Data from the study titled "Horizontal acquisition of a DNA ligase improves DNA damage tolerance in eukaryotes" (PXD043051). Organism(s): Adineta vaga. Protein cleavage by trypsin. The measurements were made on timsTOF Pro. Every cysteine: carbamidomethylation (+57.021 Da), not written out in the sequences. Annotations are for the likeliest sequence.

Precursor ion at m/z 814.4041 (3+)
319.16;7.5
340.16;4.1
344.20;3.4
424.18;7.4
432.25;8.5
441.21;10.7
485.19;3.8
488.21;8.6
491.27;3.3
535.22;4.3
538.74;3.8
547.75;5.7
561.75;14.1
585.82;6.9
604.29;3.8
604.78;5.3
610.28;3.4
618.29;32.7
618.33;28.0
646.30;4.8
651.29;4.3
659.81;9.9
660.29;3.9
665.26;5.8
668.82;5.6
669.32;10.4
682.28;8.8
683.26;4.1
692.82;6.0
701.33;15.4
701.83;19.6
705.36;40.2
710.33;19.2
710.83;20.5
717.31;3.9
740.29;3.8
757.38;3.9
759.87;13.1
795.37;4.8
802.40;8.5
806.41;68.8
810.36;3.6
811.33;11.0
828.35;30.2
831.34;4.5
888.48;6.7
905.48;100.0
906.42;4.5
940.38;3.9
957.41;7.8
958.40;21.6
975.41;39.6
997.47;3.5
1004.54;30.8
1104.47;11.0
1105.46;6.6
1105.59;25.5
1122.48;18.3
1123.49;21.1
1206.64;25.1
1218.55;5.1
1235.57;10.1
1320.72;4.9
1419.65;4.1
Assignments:
m/z 488.21: y_8++
m/z 561.75: y_9++
m/z 618.29: y_10++
m/z 659.81: y_11-H2O++
m/z 660.29: y_11-NH3++
m/z 668.82: y_11++
m/z 957.41: y_8-H2O
m/z 958.40: y_8-NH3
m/z 975.41: y_8
m/z 997.47: b_18-NH3++
m/z 1104.47: y_9-H2O
m/z 1105.46: y_9-NH3
m/z 1105.59: b_10
m/z 1122.48: y_9
m/z 1123.49: y_9 isotope
m/z 1206.64: b_11
m/z 1218.55: y_10-NH3
m/z 1235.57: y_10
Call: VGDKGYFIQPTIFSDVQDHM[+15.9949]K [60%]; else none of these [40%]
Observed mass: 2440.190 Da